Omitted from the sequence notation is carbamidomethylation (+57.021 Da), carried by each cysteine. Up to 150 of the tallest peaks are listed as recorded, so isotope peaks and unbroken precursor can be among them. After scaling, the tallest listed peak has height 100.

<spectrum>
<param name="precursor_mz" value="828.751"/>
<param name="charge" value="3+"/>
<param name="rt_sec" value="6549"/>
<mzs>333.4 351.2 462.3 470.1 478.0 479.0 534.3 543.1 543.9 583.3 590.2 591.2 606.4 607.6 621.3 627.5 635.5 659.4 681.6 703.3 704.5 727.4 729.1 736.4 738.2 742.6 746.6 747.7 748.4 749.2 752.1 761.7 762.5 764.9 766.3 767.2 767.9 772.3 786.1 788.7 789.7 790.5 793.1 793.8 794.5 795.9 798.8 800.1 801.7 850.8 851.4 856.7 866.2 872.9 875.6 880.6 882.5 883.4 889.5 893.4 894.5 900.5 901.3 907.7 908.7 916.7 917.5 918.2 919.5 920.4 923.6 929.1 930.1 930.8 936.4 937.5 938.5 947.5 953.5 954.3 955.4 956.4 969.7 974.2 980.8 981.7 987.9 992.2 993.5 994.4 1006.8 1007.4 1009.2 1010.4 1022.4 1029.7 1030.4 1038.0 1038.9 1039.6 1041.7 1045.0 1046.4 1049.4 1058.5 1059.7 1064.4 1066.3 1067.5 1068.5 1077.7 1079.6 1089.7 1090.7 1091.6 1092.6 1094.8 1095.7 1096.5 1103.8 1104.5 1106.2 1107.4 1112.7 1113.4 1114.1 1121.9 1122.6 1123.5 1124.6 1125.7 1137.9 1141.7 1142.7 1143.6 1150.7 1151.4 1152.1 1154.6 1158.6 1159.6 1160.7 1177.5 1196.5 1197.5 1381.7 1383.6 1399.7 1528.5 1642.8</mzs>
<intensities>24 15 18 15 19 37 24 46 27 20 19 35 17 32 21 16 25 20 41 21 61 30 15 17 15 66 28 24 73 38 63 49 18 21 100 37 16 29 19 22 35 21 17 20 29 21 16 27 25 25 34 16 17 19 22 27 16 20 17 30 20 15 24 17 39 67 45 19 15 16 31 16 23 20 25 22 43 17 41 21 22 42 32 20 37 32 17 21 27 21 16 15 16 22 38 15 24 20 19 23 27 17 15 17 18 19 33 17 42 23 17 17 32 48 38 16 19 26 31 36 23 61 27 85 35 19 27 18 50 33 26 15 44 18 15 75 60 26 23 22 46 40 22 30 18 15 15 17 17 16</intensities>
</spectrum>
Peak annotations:
351.2,y2
956.4,y7
681.6,y10^2+
766.3,y12^2+
916.7,y15^2+
748.4,y18^3+
953.5,b8
1010.4,b9
1123.5,b10
1399.7,b12
764.9,b13^2+
938.5,b16^2+
1067.5,b18^2+
1150.7,b19^2+
462.3,y3-H2O
936.4,b8-NH3
993.5,b9-NH3
954.3,b8 iso1
994.4,b9-NH3 iso1
1124.6,b10 iso1
Possible sequences:
#1 QLPFR[Label:13C(6)15N(4)]GDEGIFEESFIEER[Label:13C(6)15N(4)]R[Label:13C(6)15N(4)] [99%]
Source protein: Sorting nexin-12 (SNX12, Q9UMY4)
Species: Homo sapiens
Residues the ladder does not order: Q1-L2, P3-R5, G6-E8, F11-E12, S14-I16

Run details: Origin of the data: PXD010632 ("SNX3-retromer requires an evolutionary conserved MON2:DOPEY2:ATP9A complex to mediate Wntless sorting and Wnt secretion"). Sample: Homo sapiens. SILAC-labelled (light/medium/heavy) RPE-1 cells lysed in NP40 buffer; GFP nanotrap immunoisolation; pooled beads eluted in LDS buffer; SDS-PAGE separation; LC-MS/MS on LTQ Orbitrap Velos. Experimental condition: strain: RPE-1; material: cell lysate; extract: GFP nanotrap immunoprecipitation; silac channels: GFP (light), GFP-SNX3 (medium), GFP-SNX12 (heavy). Protease: trypsin. MS instrument: LTQ Orbitrap Velos | fragmentation: CID. The fragment scans are low resolution (about ±0.5 m/z).